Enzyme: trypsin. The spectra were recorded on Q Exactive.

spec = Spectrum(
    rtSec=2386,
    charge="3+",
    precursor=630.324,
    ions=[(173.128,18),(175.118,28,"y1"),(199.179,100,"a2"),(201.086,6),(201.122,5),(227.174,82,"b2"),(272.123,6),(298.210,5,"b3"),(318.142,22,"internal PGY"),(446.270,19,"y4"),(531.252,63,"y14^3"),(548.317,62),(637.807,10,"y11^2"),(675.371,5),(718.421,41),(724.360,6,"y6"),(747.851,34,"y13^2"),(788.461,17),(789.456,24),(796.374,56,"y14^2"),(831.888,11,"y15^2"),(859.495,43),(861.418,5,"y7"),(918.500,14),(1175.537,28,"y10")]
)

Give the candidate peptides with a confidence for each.
LLAPGYVGQEHYDVATR
Reliability: 99%
Could also be: none close